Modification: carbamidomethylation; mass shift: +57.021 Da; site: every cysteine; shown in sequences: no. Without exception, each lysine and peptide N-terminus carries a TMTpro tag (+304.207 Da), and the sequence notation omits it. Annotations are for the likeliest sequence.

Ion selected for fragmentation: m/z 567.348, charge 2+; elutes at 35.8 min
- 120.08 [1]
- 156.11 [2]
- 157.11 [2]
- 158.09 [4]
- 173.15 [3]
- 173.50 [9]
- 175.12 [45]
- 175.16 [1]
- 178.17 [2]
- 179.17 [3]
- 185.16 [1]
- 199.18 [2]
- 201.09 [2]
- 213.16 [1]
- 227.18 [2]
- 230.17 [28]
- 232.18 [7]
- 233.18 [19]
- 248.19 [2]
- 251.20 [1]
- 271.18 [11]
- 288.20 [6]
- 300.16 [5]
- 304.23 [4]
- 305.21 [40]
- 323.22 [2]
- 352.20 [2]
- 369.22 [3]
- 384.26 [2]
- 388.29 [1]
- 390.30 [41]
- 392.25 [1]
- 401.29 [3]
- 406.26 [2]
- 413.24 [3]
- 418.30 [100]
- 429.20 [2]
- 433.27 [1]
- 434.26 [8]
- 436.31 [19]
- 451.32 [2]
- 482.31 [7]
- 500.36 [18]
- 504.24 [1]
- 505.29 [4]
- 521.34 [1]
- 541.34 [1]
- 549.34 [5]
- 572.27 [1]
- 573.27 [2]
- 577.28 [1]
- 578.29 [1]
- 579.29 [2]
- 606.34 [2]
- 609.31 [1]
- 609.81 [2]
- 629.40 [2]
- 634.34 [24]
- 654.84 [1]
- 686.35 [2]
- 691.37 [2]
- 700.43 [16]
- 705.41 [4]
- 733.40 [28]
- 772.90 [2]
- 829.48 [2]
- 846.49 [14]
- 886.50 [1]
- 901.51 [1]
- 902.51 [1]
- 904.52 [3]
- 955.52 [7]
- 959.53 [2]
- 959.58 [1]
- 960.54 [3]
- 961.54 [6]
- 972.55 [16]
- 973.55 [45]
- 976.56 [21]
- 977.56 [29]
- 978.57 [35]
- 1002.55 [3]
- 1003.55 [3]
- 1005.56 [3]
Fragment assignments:
  157.11 y1-H2O
  158.09 y1-NH3
  175.12 y1
  271.18 y2-NH3
  288.20 y2
  300.16 int(AEV)
  305.21 whole tag
  384.26 y3-NH3
  401.29 y3
  406.26 a1
  413.24 int(AEVI)
  434.26 b1
  500.36 y4
  505.29 b2
  606.34 a3
  629.40 y5
  634.34 b3
  700.43 y6
  705.41 a4
  733.40 b4
  846.49 b5
  959.58 b6
Top hit: EAEVIIR, 99%
Modified residues: only the fixed ones
Molecular formula: C44[13C]7H89N11[15N]2O15
Bond coverage: 6 of 6
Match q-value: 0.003
Precursor neutral mass: 1132.681 Da

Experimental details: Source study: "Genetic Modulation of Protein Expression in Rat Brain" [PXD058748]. Organism(s): Rattus norvegicus. Recorded for this sample: material: whole brain. Enzyme: trypsin. Peptides were fragmented with HCD and the spectra were recorded on Orbitrap Fusion.